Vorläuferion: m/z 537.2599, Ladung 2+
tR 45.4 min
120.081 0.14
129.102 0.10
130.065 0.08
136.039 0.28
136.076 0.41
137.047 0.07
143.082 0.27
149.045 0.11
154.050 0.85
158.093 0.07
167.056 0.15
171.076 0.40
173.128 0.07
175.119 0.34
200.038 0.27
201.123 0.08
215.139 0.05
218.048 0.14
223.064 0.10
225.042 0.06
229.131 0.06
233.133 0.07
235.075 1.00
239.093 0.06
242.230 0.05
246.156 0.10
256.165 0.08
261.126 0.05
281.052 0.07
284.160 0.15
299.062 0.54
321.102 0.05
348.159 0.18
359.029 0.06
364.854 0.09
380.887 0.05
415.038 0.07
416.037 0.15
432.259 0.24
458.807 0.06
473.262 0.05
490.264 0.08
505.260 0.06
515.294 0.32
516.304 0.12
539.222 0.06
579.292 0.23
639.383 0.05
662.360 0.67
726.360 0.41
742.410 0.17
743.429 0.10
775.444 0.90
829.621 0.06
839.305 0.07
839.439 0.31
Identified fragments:
  175.119 y(1)
  246.156 y(2)
  432.259 y(4)
  579.292 y(5)
  726.360 y(6)
  839.439 y(7)
  235.075 b(2)
  348.159 b(3)
  158.093 y(1)-17
  229.131 y(2)-17
  515.294 y(5)-64
  662.360 y(6)-64
  775.444 y(7)-64
  171.076 b(2)-64
  284.160 b(3)-64
  505.260 parent-64^2+
  120.081 immonium F
Top hit: SM[Oxidation]LFM[Oxidation]SVAR
Posterior probability: 99%
Chemical formula: C45H76N12O14S2
Calculated mass: 1072.5045 Da
Precursor error: +0.7 ppm
Intensity explained: 51%
Bonds covered: 6 of 8
Protein match: TOG domain-containing protein (PTSG_11954, F2U418)
Taxon: Salpingoeca rosetta
Order not shown by the fragments: S1-M2, S6-V7

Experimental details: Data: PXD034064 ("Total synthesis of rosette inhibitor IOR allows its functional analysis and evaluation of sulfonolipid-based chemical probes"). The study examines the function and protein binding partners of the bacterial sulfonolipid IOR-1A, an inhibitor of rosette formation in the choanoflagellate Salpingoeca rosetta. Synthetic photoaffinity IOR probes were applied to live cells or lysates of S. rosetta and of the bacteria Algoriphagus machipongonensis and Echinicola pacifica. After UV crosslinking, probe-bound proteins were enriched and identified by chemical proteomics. The digestion used trypsin.